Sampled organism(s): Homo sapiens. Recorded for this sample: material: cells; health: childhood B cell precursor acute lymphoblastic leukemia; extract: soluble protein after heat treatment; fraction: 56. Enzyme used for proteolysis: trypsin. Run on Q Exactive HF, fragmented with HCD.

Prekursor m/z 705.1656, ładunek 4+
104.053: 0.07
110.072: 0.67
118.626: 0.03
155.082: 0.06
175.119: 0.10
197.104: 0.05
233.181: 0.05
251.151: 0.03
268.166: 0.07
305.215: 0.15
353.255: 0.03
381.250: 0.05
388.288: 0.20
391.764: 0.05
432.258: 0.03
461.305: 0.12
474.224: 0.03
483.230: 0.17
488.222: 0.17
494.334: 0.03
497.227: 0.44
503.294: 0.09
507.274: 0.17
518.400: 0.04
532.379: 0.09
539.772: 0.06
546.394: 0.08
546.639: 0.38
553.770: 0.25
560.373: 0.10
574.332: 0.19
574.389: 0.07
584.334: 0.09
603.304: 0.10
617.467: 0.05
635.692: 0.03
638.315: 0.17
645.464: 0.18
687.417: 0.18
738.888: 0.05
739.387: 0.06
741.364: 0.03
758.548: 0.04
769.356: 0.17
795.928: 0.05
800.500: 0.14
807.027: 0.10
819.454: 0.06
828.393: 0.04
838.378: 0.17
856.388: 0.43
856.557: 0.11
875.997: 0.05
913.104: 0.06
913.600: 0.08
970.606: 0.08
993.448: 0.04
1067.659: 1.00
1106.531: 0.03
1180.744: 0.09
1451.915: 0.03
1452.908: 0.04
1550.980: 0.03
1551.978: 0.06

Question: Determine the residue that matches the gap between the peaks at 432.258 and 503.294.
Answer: Observed difference: 71.036. Matching residue: alanine (A). Residue mass: 71.037.

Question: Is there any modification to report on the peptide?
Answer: Yes, it carries a TMTpro tag on the N-terminus and a TMTpro tag on K9.

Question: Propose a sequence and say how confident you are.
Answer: (+304.21)-SDMMSHLVK(+304.21)IPGIIIAASAVR
ID confidence: high
Other possibilities: -

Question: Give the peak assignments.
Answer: imm M at 104.053 | imm H at 110.072 | int. PG at 155.082 | y1 at 175.119 | int. HL at 251.151 | int. IPG at 268.166 | whole tag at 305.215 | int. IPGI at 381.250 | y4 at 432.258 | b6-H2O^2 at 488.222 | int. PGIII at 494.334 | b6^2 at 497.227 | y5 at 503.294 | b2 at 507.274 | int. K(+304.21)I-CO at 518.400 | int. VK(+304.21) at 532.379 | int. K(+304.21)I at 546.394 | b9^3 at 546.639 | b7^2 at 553.770 | y6 at 574.332 | b10^3 at 584.334 | b8^2 at 603.304 | b12^3 at 635.692 | b3 at 638.315 | int. LVK(+304.21) at 645.464 | y7 at 687.417 | a4 at 741.364 | int. LVK(+304.21)I at 758.548 | b4 at 769.356 | y8 at 800.500 | y13^2 at 807.027 | b9^2 at 819.454 | a5 at 828.393 | b5-H2O at 838.378 | b5 at 856.388 | y14^2 at 856.557 | b10^2 at 875.997 | y15^2 at 913.104 | y15^2 isotope at 913.600 | y10 at 970.606 | b6 at 993.448 | y11 at 1067.659 | b7 at 1106.531 | y12 at 1180.744